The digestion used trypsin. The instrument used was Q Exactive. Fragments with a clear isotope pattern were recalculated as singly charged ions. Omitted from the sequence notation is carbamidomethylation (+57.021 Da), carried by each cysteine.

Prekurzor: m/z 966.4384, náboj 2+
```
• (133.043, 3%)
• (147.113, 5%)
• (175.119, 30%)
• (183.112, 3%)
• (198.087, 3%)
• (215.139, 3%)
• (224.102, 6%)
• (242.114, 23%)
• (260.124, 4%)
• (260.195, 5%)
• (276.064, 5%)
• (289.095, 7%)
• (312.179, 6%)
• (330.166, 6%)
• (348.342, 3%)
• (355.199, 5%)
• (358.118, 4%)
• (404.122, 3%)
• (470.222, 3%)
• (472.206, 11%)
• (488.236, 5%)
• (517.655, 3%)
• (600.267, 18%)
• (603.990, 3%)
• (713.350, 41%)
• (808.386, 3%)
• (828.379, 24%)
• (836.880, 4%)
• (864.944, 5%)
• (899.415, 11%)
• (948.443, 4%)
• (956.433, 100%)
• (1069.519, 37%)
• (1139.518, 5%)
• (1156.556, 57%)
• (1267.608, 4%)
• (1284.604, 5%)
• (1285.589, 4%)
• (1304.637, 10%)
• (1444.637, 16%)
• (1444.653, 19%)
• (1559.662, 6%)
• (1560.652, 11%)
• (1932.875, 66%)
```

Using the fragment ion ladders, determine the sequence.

The neutral mass of the precursor (m/z 966.4384, 2+) is 1930.862 Da.

From a start of water plus a proton (19.018), the y ions read from the C-terminal end:
y1 175.119: +156.101 = R
y2 312.179: +137.060 = H
y3 472.206: +160.027 = C(+57.02)
y4 600.267: +128.061 = Q
y5 713.350: +113.083 = L/I
y6 828.379: +115.029 = D
y7 899.415: +71.036 = A
y8 956.433: +57.018 = G
y9 1069.519: +113.086 = L/I
y10 1156.556: +87.037 = S
y11 1284.604: +128.048 = Q
y12 1444.637: +160.033 = C(+57.02)
y13 1559.662: +115.025 = D
Remaining mass between the last y ion and MH+: 372.21 = an unread stretch

b ions read from the N-terminal end; the starting point is a proton (1.007):
b? 260.124: +259.117 = a gap that may be C(+57.02) + V, or K + M, or M + Q (this step gives no order)
b? 488.236: +228.112 = a gap that may be D + L/I, or E + V, or M + P (this step gives no order)

Joining the ladders at b 260.124 and y 1559.662: 113.09 = L/I

Sequence with mass gaps: <gap 259.117>LDCQSLGADLQCHR. L = Leu or Ile.

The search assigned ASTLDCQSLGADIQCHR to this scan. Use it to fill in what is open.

- AST: calculated 259.117, observed 259.117
The peptide's calculated mass is 1930.863 Da.

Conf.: high
Explained peaks:
* 133.043 = Imm-C(cam)
* 175.119 = y(1)
* 215.139 = internal-TL
* 242.114 = b(3)-H2O
* 260.124 = b(3)
* 276.064 = internal-DC
* 289.095 = internal-CQ
* 312.179 = y(2)
* 330.166 = internal-TLD
* 355.199 = b(4)-H2O
* 404.122 = internal-DCQ
* 470.222 = b(5)-H2O
* 472.206 = y(3)
* 488.236 = b(5)
* 600.267 = y(4)
* 713.350 = y(5)
* 828.379 = y(6)
* 836.880 = y(14)++
* 899.415 = y(7)
* 956.433 = y(8)
* 1069.519 = y(9)
* 1139.518 = y(10)-NH3
* 1156.556 = y(10)
* 1284.604 = y(11)
* 1444.637 = y(12)
* 1559.662 = y(13)